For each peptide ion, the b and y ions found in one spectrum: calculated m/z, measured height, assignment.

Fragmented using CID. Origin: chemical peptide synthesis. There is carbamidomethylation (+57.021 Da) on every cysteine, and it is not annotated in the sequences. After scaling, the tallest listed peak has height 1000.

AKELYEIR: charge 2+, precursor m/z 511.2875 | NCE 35
200.1394/161 (b2)
288.2030/258 (y2)
329.1819/161 (b3)
417.2456/97 (y3)
424.2316/65 (b7++)
442.2660/97 (b4)
475.7689/226 (y7++)
580.3090/323 (y4)
605.3293/65 (b5)
693.3930/452 (y5)
734.3719/129 (b6)
822.4356/1000 (y6)

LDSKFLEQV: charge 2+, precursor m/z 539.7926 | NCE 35
229.1183/354 (b2)
246.1448/152 (y2)
316.1503/25 (b3)
375.1874/203 (y3)
382.2211/13 (y6++)
417.2238/63 (b7++)
425.7371/190 (y7++)
444.2453/76 (b4)
481.2531/1000 (b8++)
483.2505/89 (y8++)
488.2715/63 (y4)
591.3137/76 (b5)
635.3399/114 (y5)
704.3978/456 (b6)
763.4349/63 (y6)
833.4404/532 (b7)
850.4669/519 (y7)
961.4989/228 (b8)
965.4938/76 (y8)

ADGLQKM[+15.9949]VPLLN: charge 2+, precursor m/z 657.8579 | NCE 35
246.1448/50 (y2)
357.1768/20 (b4)
430.2207/10 (b8++)
456.2816/460 (y4)
478.7471/10 (b9++)
479.7731/10 (y8++)
485.2354/50 (b5)
535.2892/210 (b10++)
536.3152/30 (y9++)
555.3501/50 (y5)
564.8259/60 (y10++)
591.8312/1000 (b11++)
613.3304/70 (b6)
622.3394/60 (y11++)
702.3855/10 (y6)
760.3658/40 (b7)
830.4804/80 (y7)
859.4342/620 (b8)
956.4870/10 (b9)
958.5390/50 (y8)
1069.5710/150 (b10)
1182.6552/40 (b11)

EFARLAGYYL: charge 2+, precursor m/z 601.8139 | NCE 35
277.1183/21 (b2)
295.1652/897 (y2)
454.7349/113 (b8++)
458.2286/72 (y3)
504.2565/31 (b4)
515.2500/196 (y4)
536.2665/711 (b9++)
537.2925/340 (y9++)
586.2871/134 (y5)
617.3406/72 (b5)
688.3777/361 (b6)
699.3712/52 (y6)
745.3992/113 (b7)
855.4723/52 (y7)
908.4625/1000 (b8)
926.5094/72 (y8)
1071.5258/134 (b9)

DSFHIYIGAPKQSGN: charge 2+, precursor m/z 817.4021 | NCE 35
277.1143/10 (y3)
405.1729/40 (y4)
487.1936/410 (b4)
533.2678/50 (y5)
600.2776/610 (b5)
615.3193/10 (b11++)
630.3206/950 (y6)
642.8384/200 (y12++)
679.3486/150 (b12++)
701.3577/210 (y7)
716.3726/50 (y13++)
722.8646/110 (b13++)
751.3754/140 (b14++)
758.3792/910 (y8)
759.8886/370 (y14++)
763.3409/600 (b6)
871.4632/350 (y9)
876.4250/770 (b7)
933.4465/290 (b8)
1004.4836/1000 (b9)
1034.5265/930 (y10)
1101.5364/20 (b10)
1147.6106/270 (y11)
1229.6313/100 (b11)
1284.6696/30 (y12)
1357.6899/20 (b12)

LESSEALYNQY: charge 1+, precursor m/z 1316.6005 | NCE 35
417.1980/20 (b4)
424.1827/30 (y3)
546.2406/110 (b5)
587.2460/90 (y4)
617.2777/90 (b6)
700.3301/180 (y5)
730.3618/240 (b7)
771.3672/160 (y6)
893.4251/440 (b8)
900.4098/50 (y7)
987.4418/60 (y8)
1007.4680/270 (b9)
1074.4739/140 (y9)
1135.5266/1000 (b10)

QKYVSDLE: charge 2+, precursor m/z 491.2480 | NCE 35
148.0604/490 (y1)
257.1608/100 (b2)
260.1499/30 (b4++)
261.1445/330 (y2)
376.1714/170 (y3)
417.7214/360 (b7++)
420.2242/130 (b3)
427.2187/220 (y7++)
463.2035/1000 (y4)
519.2925/360 (b4)
562.2719/110 (y5)
606.3246/50 (b5)
721.3515/290 (b6)
725.3352/280 (y6)
834.4356/590 (b7)
853.4302/70 (y7)

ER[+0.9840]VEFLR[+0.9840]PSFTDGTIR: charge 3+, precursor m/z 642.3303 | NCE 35
287.1350/10 (b2)
288.2030/20 (y2)
331.6609/10 (b5++)
386.2034/20 (b3)
388.2029/80 (b6++)
389.2507/20 (y3)
405.2112/20 (y7++)
446.2722/50 (y4)
466.7455/280 (b7++)
497.2536/1000 (y9++)
515.2460/70 (b4)
558.7878/20 (b9++)
561.2991/80 (y5)
575.7962/200 (y10++)
632.3220/70 (b10++)
662.3144/290 (b5)
682.8459/20 (b11++)
705.8724/60 (y12++)
740.3594/20 (b12++)
770.3937/70 (y13++)
775.3985/550 (b6)
809.4152/50 (y7)
819.3939/20 (b14++)
896.4472/30 (y8)
898.4705/30 (y15++)
932.4836/310 (b7)
993.5000/940 (y9)

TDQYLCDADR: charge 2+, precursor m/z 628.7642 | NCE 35
217.0819/50 (b2)
290.1459/90 (y2)
345.1405/180 (b3)
361.1830/160 (y3)
375.1660/30 (y6++)
476.2100/350 (y4)
508.2038/350 (b4)
520.7269/500 (y8++)
578.2404/50 (y9++)
621.2878/280 (b5)
636.2406/860 (y5)
749.3246/1000 (y6)
781.3185/130 (b6)
896.3455/80 (b7)
912.3880/750 (y7)
967.3826/70 (b8)
1040.4465/150 (y8)
1082.4095/80 (b9)

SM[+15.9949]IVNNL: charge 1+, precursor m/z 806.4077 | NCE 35
235.0747/70 (b2)
246.1448/10 (y2)
348.1588/430 (b3)
360.1878/120 (y3)
447.2272/680 (b4)
459.2562/260 (y4)
561.2701/370 (b5)
572.3402/260 (y5)
675.3130/1000 (b6)

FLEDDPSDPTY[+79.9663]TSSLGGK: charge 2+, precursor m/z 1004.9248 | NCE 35
374.2398/40 (y4)
390.2024/50 (b3)
461.2718/60 (y5)
497.2181/10 (y9++)
505.2293/50 (b4)
545.7444/20 (y10++)
548.3038/60 (y6)
603.2579/20 (y11++)
620.2562/340 (b5)
646.7739/20 (y12++)
649.3515/210 (y7)
695.3003/160 (y13++)
717.3090/40 (b6)
752.8138/50 (y14++)
804.3410/100 (b7)
810.3273/30 (y15++)
874.8486/120 (y16++)
892.3812/120 (y8)
919.3680/630 (b8)
931.3906/90 (y17++)
993.4289/30 (y9)
1016.4207/20 (b9)
1090.4817/1000 (y10)
1117.4684/60 (b10)
1205.5085/260 (y11)
1292.5406/110 (y12)
1360.4980/140 (b11)
1389.5934/950 (y13)
1461.5458/40 (b12)
1504.6204/130 (y14)
1548.5778/20 (b13)
1619.6472/80 (y15)
1635.6099/20 (b14)
1748.6938/110 (y16)
1805.7153/20 (b16)
1861.7739/20 (y17)
1862.7368/20 (b17)

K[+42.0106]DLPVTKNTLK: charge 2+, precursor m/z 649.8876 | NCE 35
260.1969/30 (y2)
286.1397/270 (b2)
361.2445/20 (y3)
399.2238/420 (b3)
450.7793/120 (y8++)
469.7689/10 (b8++)
475.2875/100 (y4)
496.2766/20 (b4)
507.3213/590 (y9++)
520.2928/70 (b9++)
564.8348/40 (y10++)
576.8348/50 (b10++)
595.3450/80 (b5)
603.3824/60 (y5)
696.3926/20 (b6)
704.4301/160 (y6)
803.4985/60 (y7)
824.4876/20 (b7)
900.5513/1000 (y8)
938.5306/30 (b8)
1013.6354/280 (y9)
1039.5782/60 (b9)
1128.6624/30 (y10)
1152.6624/160 (b10)